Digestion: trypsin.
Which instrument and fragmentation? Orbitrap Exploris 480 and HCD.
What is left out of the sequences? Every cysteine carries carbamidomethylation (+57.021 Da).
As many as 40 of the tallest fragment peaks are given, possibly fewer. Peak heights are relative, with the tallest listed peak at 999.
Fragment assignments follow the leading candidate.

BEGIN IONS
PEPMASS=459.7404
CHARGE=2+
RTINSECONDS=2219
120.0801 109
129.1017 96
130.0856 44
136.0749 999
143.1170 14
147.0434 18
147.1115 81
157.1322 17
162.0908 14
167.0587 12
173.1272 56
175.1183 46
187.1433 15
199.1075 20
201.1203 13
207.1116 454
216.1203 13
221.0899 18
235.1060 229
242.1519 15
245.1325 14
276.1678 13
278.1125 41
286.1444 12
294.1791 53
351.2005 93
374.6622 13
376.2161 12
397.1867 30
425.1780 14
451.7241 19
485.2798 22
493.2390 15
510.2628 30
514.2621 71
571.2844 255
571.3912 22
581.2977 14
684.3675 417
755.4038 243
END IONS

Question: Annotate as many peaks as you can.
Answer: 136.0749: immonium Y, 207.1116: a2, 684.3675: y6, 571.2844: y5, 755.4038: y7, 235.1060: b2, 120.0801: immonium F, 129.1017: y1-H2O, 351.2005: y3, 147.1115: y1, 514.2621: y4, 294.1791: y2, 130.0856: y1-NH3, 278.1125: int GYG, 221.0899: int GY, 425.1780: int GYGF, 276.1678: y2-H2O, 286.1444: y5 2+

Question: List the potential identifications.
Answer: YALGYGFK (confidence 99%)

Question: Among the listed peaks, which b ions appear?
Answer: b2.